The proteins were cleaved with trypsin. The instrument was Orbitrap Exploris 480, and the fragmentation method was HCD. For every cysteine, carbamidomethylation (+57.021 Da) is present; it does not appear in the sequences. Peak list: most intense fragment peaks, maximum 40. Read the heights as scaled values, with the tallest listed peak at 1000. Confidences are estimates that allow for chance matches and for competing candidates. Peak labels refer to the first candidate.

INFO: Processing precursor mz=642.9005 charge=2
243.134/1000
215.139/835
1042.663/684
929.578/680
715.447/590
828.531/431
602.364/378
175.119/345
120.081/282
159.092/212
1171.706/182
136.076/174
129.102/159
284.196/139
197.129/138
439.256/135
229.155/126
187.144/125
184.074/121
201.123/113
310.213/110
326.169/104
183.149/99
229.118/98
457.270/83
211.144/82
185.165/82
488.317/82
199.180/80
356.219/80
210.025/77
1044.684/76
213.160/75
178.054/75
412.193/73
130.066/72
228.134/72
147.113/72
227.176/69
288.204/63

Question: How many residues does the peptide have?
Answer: Residue count: 11.

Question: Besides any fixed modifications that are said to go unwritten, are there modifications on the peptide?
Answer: Nope.

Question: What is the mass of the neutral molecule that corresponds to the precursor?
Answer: 1283.786 Da, obtained as 2 × (m/z − 1.00728).

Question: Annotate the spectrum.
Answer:
ion	m/z
y1 +R	175.119
y2 +L	288.204
y4 +SL	488.317
y5 +N	602.364
y6 +L	715.447
y7 +L	828.531
y8 +T	929.578
y9 +L	1042.663
y10 +E	1171.706
b2 +IE	243.134
b3 +L	356.219
b4 +T	457.270
b4-H2O	439.256
a2	215.139
int. LL-CO	199.180
int. SL	201.123
int. LL	227.176
int. LN	228.134

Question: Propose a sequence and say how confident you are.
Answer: IELTLLNSLLR, confident

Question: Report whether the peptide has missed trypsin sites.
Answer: No site was missed.

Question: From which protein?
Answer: Pre-mRNA-splicing factor 8 (PRP8, A0ABP0CQJ1, Sporothrix eucalyptigena), residues 1026 to 1036; the same sequence is also encoded elsewhere (other genes: 1).

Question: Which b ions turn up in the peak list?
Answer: b2, b3 and b4.